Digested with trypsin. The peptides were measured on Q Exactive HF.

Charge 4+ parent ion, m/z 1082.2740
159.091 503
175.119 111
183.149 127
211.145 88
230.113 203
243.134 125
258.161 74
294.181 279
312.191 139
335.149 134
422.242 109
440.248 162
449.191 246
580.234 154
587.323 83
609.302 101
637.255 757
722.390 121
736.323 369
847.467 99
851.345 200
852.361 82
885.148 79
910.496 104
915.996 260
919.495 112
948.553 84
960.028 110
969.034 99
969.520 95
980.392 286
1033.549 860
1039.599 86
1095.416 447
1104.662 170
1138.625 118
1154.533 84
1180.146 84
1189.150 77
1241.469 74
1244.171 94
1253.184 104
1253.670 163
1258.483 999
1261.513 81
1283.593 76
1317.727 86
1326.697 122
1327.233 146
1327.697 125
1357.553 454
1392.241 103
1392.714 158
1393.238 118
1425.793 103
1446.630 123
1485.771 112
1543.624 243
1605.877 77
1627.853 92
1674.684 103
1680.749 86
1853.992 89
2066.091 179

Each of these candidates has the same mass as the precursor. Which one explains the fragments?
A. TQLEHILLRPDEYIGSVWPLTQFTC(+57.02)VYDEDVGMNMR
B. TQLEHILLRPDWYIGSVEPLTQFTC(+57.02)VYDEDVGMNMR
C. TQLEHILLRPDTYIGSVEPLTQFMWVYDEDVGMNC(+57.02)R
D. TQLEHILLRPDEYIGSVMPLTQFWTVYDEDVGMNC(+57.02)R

It's C: TQLEHILLRPDTYIGSVEPLTQFMWVYDEDVGMNC(+57.02)R.

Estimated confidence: high
Peaks accounted for:
ion	m/z
immonium W	159.091
y1	175.119
internal PL-CO	183.149
internal PL	211.145
b2	230.113
internal LE	243.134
internal PLT-H2O	294.181
internal PLT	312.191
y2	335.149
internal PLTQ	440.248
y3	449.191
y4	580.234
internal PLTQF	587.323
b5	609.302
y5	637.255
b6	722.390
y6	736.323
b14++	847.467
y7	851.345
b16-H2O++	910.496
b16++	919.495
b8	948.553
b17-H2O++	960.028
b17++	969.034
y8	980.392
b18++	1033.549
y9	1095.416
b9	1104.662
b20++	1138.625
b21-H2O++	1180.146
b21++	1189.150
y10-NH3	1241.469
b22-H2O++	1244.171
b22++	1253.184
y10	1258.483
b23++	1326.697
y11	1357.553
b24++	1392.241
y24-NH3++	1446.630
y12	1543.624
y13	1674.684
y28-H2O++	1680.749
b18	2066.091